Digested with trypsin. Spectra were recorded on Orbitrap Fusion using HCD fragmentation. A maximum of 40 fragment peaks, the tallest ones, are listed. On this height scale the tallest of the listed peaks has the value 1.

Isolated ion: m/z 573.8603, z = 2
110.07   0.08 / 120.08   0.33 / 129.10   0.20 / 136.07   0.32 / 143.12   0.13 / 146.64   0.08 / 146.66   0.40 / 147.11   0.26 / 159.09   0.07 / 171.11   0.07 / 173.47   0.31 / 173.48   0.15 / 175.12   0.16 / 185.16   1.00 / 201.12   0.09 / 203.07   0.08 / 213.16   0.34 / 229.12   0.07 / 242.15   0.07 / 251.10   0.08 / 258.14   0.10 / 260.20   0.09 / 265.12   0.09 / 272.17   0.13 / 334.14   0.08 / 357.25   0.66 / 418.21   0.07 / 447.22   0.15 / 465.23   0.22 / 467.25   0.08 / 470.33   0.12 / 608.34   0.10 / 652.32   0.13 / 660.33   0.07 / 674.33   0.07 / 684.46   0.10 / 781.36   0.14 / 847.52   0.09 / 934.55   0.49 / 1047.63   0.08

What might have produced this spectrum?
VISYTIIPLK (0.99)

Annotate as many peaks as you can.
a2 (185.16) | y3 (357.25) | y8 (934.55) | b2 (213.16) | imm Y (136.07) | y1 (147.11) | internal-ISYT (465.23) | y1-H2O (129.10) | y4 (470.33) | y6 (684.46) | y7 (847.52) | internal-YT (265.12) | y2 (260.20) | internal-IS (201.12) | internal-SY (251.10)

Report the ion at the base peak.
The peak at m/z 185.16 comes from a2, that is, the first 2 residues (VI), charge 1+, minus CO.

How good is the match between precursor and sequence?
From the calculated m/z, 573.8603, an error of 0.0 ppm follows.

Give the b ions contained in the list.
b2.

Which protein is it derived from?
Complement C3-like protein (ROHU_003908, A0A498NT12), residues 823 to 832.